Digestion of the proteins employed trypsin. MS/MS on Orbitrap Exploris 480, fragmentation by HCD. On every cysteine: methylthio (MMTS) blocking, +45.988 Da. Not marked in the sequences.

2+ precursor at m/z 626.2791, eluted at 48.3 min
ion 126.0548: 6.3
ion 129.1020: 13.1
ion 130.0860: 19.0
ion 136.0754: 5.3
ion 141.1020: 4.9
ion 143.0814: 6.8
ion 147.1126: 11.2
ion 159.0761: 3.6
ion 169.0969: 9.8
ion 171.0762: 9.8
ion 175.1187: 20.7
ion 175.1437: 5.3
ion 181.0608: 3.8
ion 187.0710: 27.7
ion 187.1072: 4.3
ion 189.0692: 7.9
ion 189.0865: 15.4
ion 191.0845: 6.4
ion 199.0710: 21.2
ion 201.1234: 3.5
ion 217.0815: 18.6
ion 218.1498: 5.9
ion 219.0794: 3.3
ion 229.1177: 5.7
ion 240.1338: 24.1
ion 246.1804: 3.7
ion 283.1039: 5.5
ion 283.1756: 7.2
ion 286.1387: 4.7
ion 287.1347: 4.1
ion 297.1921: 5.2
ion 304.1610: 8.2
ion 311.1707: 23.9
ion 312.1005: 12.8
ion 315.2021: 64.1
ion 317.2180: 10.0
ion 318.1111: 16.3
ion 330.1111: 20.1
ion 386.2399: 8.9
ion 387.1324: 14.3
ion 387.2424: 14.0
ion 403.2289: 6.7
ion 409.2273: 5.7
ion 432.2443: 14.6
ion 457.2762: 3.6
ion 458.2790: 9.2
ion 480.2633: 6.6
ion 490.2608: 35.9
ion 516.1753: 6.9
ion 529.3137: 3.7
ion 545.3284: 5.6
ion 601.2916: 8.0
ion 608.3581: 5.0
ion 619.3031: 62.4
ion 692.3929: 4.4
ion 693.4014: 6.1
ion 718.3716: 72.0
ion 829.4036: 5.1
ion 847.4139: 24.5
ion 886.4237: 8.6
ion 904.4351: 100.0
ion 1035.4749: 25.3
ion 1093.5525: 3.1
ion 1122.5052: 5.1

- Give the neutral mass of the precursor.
  The value is 1250.544 Da, the product of (m/z − 1.00728) and 2.

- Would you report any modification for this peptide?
  The answer is no.

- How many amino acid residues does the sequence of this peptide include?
  Peptide length = 11 residues.

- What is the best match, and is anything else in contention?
  ESMGEVESVER [confident]

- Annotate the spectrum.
  y(1) (175.1187), y(2) (304.1610), y(3) (403.2289), y(4) (490.2608), y(5) (619.3031), y(6) (718.3716), y(7) (847.4139), y(8) (904.4351), y(9) (1035.4749), y(10) (1122.5052), b(2) (217.0815), y(2)-NH3 (287.1347), y(5)-H2O (601.2916), y(7)-H2O (829.4036), y(8)-H2O (886.4237), b(2)-H2O (199.0710), b(3)-H2O (330.1111), b(4)-H2O (387.1324), b(5)-H2O (516.1753), a(2) (189.0865), int. GE-CO (159.0761), int. SV-H2O (169.0969), int. GE (187.0710), int. SV (187.1072), int. MG (189.0692), int. SM-CO (191.0845), int. EV-CO (201.1234), int. SM (219.0794), int. EV (229.1177), int. GEV (286.1387), int. MGE (318.1111)

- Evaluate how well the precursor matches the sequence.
  The m/z should be 626.2797 in theory, so the error is -1.0 ppm.

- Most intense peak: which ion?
  Ion: y(8). m/z: 904.4351. Corresponds to the last 8 residues (GEVESVER), charge 1+.

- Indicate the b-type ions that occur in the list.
  b2.